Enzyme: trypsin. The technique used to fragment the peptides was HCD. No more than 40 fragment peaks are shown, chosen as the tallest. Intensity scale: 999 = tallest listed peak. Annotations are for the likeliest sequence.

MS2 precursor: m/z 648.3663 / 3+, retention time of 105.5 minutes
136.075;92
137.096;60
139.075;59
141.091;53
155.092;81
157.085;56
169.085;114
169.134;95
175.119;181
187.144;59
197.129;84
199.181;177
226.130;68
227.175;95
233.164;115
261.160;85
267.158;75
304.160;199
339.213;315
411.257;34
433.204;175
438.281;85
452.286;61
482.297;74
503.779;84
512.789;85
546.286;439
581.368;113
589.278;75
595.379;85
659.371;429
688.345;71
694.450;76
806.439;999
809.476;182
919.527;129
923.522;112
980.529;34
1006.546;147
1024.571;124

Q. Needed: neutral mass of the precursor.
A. Subtract 1.00728 from the m/z and multiply the result by 3: 1942.077 Da.

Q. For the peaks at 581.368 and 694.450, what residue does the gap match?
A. The peaks are 113.082 apart, matching leucine or isoleucine (L/I) with residue mass 113.084.

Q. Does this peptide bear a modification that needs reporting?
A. Yes. What should be reported: deamidation on N8.

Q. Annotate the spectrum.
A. 175.119 y1 +R, 304.160 y2 +E, 433.204 y3 +E, 546.286 y4 +I, 659.371 y5 +L, 806.439 y6 +F, 919.527 y7 +L, 197.129 b2 +VP, 581.368 b6, 694.450 b7 +L, 809.476 b8 +N(deam), 923.522 b9 +N, 1024.571 b10 +T, 1006.546 b10-H2O, 169.134 a2, 199.181 int LI-CO, 227.175 int LI, 233.164 int LF-CO, 261.160 int LF, 482.297 int PVTLA, 595.379 int PVTLAL

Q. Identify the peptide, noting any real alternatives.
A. VPVTLALN(deam)NTLFLIEER
Certainty: 0.90
Not ruled out: VPVTLALNN(deam)TLFLIEER (prob. 0.05)
Same sequence; the site is what is uncertain.

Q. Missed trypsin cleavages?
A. There are none.

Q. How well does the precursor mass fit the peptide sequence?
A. Against the calculated m/z of 648.3665, the error is -0.2 ppm.